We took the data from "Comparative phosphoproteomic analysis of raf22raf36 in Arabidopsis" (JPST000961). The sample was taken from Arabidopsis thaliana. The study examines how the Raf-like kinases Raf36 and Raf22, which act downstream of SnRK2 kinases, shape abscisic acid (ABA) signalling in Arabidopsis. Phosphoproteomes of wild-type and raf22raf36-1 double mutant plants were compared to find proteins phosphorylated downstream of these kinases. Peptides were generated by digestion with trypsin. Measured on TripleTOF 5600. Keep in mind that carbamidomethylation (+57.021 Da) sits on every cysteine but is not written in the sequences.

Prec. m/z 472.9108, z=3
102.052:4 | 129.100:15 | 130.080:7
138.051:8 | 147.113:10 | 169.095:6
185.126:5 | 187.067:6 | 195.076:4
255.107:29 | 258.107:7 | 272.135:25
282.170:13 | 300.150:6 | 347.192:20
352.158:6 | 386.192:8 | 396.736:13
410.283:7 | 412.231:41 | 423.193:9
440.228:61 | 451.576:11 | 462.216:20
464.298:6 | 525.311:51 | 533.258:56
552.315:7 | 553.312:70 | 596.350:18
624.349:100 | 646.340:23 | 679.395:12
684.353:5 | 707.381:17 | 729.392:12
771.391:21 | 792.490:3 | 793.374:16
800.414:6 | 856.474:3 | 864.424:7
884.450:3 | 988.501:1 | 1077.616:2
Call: DRPAIAM[+15.9949]IADAEK (99%)
Chemical formula: C59H101N17O21S; Calculated monoisotopic mass: 1415.7079 Da; Explained intensity: 81%; Bonds covered: 9 of 12; Neutral mass: 1415.711 Da
Assignments:
mz,ion
147.113,y1
347.192,y3
462.216,y4
533.258,y5
646.340,y6
793.374,y7
864.424,y8
272.135,b2
440.228,b4
553.312,b5
624.349,b6
771.391,b7
386.192,b7++
884.450,b8
800.414,y8-CH4SO
255.107,b2-NH3
352.158,b3-NH3
423.193,b4-NH3
707.381,b7-CH4SO
412.231,a4
525.311,a5
596.350,a6
856.474,a8
451.576,precursor-CH4SO+++
258.107,internal ADA